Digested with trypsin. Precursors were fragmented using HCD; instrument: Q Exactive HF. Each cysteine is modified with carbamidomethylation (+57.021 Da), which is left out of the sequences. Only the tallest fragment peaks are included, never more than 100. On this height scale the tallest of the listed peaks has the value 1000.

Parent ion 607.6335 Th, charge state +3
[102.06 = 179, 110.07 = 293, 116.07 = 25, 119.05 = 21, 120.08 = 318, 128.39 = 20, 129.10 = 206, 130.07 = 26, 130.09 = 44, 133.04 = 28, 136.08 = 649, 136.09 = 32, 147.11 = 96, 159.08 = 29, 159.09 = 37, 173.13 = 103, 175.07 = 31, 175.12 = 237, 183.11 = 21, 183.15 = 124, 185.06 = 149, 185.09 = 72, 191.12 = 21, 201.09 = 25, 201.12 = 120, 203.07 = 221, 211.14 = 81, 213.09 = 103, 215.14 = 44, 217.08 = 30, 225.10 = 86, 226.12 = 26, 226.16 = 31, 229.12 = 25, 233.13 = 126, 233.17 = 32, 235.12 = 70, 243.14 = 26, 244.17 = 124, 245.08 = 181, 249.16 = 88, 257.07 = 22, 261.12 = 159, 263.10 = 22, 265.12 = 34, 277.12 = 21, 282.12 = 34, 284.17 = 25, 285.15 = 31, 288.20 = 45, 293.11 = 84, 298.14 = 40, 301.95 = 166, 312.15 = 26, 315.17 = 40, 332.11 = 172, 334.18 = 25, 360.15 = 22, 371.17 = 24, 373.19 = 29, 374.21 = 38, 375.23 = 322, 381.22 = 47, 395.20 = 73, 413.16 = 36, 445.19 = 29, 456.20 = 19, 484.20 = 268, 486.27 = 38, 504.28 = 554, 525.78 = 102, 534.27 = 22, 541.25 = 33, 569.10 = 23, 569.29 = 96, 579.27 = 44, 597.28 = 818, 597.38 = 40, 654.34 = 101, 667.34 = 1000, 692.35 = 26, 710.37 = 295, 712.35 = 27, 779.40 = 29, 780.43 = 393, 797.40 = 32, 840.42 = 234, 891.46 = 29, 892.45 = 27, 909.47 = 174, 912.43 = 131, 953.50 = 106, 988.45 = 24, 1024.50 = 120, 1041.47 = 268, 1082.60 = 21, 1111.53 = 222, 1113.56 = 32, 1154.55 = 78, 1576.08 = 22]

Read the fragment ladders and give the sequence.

A precursor at m/z 607.6335 with charge 3+ means a neutral mass of 1819.879 Da.

The y series is read from the C-terminus and starts from water plus a proton (19.018):
y1 175.12: +156.10 = R
y2 288.20: +113.08 = L/I
y3 375.23: +87.03 = S
y4 504.28: +129.05 = E
y5 667.34: +163.06 = Y
y6 780.43: +113.09 = L/I
y7 909.47: +129.04 = E
y8 1024.50: +115.03 = D
y9 1111.53: +87.03 = S
Gap between the last y ion and the whole peptide (MH+): 709.36 = residues left unassigned

Beginning at a proton (1.007), read the b ions from the N-terminus:
b2 225.10: +224.09 = a gap that could be H + S
b3 282.12: +57.02 = G
b4 413.16: +131.04 = M
b5 484.20: +71.04 = A
b6 597.28: +113.08 = L/I
b7 710.37: +113.09 = L/I
b8 797.40: +87.03 = S
b9 912.43: +115.03 = D
b10 1041.47: +129.04 = E
b11 1154.55: +113.08 = L/I

That gives (224.09 Da)GMALLSDELYESLR; these steps do not settle the rest. Read L as L or I.

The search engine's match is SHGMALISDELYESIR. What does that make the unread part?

224.09 = SH (calculated 224.091)
Total: 1819.877 Da calculated, 1819.879 Da from the precursor.

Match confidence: 99%
Matched peaks:
175.12 y1
288.20 y2
375.23 y3
504.28 y4
667.34 y5
334.18 y5(2+)
780.43 y6
909.47 y7
1024.50 y8
1111.53 y9
225.10 b2
282.12 b3
413.16 b4
484.20 b5
597.28 b6
710.37 b7
797.40 b8
912.43 b9
1041.47 b10
1154.55 b11
486.27 y4-H2O
891.46 y7-H2O
892.45 y7-NH3
579.27 b6-H2O
692.35 b7-H2O
456.20 a5
569.29 a6
173.13 int. IS-CO
175.07 int. SD-CO
183.11 int. IS-H2O
185.06 int. SD-H2O
201.12 int. IS
203.07 int. SD
215.14 int. EL-CO
217.08 int. ES
243.14 int. EL
245.08 int. DE
265.12 int. YE-CO
293.11 int. YE
332.11 int. SDE
373.19 int. GMAL
102.06 imm. E
110.07 imm. H
136.08 imm. Y